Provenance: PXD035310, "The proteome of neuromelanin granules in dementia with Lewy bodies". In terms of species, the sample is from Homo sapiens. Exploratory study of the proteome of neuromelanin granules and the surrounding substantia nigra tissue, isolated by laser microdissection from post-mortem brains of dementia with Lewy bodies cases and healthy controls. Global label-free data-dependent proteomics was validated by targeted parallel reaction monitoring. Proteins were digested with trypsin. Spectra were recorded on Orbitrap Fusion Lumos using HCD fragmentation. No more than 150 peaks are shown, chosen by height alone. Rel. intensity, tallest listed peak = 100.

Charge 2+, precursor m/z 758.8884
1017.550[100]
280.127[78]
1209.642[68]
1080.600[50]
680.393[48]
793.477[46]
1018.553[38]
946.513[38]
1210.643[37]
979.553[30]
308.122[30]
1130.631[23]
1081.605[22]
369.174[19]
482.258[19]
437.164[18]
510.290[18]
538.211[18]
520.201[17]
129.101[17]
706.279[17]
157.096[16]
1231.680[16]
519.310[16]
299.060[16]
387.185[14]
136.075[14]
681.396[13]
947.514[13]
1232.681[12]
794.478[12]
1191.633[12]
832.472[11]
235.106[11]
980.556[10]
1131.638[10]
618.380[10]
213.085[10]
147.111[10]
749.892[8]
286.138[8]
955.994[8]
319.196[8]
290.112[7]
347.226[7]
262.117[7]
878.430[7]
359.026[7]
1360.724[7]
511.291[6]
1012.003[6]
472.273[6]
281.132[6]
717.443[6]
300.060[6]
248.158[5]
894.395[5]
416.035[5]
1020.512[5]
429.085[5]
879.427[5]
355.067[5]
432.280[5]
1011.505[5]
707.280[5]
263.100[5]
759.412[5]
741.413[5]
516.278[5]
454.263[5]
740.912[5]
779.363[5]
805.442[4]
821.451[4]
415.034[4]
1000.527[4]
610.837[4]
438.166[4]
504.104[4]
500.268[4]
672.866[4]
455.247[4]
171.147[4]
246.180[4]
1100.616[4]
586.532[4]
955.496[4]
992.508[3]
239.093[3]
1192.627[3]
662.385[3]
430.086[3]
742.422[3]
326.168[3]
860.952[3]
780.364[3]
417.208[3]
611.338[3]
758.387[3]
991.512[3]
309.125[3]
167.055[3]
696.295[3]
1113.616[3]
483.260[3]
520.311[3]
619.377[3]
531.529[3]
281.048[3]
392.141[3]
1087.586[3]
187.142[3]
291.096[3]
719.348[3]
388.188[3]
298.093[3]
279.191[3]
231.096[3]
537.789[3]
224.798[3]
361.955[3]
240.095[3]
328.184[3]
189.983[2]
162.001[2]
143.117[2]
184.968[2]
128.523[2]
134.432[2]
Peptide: (cam)-SYETWIGIYTVK (fair)
Precursor neutral mass: 1515.762 Da
Fragment matches: 129.101 = y1-18 | 136.075 = Imm-Y | 147.111 = y1 | 213.085 = internal ET-18 | 231.096 = internal ET | 246.180 = y2 | 280.127 = a2 | 281.132 = a2+i | 290.112 = b2-18 | 308.122 = b2 | 309.125 = b2+i | 347.226 = y3 | 437.164 = b3 | 438.166 = b3+i | 510.290 = y4 | 511.291 = y4+i | 520.201 = b4-18 | 538.211 = b4 | 662.385 = y6-18 | 680.393 = y6 | 681.396 = y6+i | 706.279 = b5-18 | 707.280 = b5-18+i | 793.477 = y7 | 794.478 = y7+i | 894.395 = b7 | 979.553 = y8 | 980.556 = y8+i | 1080.600 = y9 | 1081.605 = y9+i | 1191.633 = y10-18 | 1192.627 = y10-18+i | 1209.642 = y10 | 1210.643 = y10+i